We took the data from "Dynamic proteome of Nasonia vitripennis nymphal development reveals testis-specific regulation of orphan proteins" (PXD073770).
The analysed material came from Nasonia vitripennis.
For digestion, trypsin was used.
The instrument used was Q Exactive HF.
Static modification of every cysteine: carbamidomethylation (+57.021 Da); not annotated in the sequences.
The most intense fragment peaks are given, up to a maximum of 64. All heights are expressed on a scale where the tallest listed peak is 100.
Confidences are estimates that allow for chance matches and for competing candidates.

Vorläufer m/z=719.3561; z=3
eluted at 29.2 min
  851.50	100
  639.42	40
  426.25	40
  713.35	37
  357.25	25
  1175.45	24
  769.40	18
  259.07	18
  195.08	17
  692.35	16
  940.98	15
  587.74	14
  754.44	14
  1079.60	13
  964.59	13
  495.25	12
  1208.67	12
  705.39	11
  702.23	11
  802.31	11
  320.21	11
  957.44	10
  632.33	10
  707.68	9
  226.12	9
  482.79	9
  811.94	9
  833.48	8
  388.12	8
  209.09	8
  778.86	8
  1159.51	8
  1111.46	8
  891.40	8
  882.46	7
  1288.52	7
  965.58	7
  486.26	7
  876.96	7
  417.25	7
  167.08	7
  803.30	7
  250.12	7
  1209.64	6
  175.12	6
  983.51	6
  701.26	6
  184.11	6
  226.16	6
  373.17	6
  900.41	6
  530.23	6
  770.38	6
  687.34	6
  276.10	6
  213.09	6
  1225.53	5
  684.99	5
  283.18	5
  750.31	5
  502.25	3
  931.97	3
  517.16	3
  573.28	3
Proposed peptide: QM(+15.99)EENATKEDLPDGPKPLK
Probability: 99%
Formula: C91H150N24O34S; Calculated mass: 2155.0467 Da; Error: -0.1 ppm; Explained intensity: 68%; Observed mass: 2155.046 Da; Order taken from the database: Q1-M2, N5-E9, G14-K16, P17-K19
Fragment annotation:
* 357.25 = y3+
* 639.42 = y6+
* 320.21 = y6++
* 754.44 = y7+
* 851.50 = y8+
* 426.25 = y8++
* 964.59 = y9+
* 482.79 = y9++
* 1079.60 = y10+
* 811.94 = y15++
* 940.98 = y17++
* 276.10 = b2+
* 900.41 = b16++
* 833.48 = y8-H2O+
* 417.25 = y8-H2O++
* 931.97 = y17-H2O++
* 259.07 = b2-NH3+
* 388.12 = b3-NH3+
* 517.16 = b4-NH3+
* 701.26 = b6-H2O+
* 702.23 = b6-NH3+
* 802.31 = b7-H2O+
* 530.23 = b9-H2O++
* 1175.45 = b10-NH3+
* 587.74 = b10-H2O++
* 1288.52 = b11-NH3+
* 750.31 = b13-H2O++
* 891.40 = b16-H2O++
* 713.35 = parent-H2O+++
* 213.09 = int(PD)
* 226.16 = int(PK)
* 283.18 = int(GPK)
* 373.17 = int(KED)
* 486.26 = int(KEDL)
* 495.25 = int(PDGPK)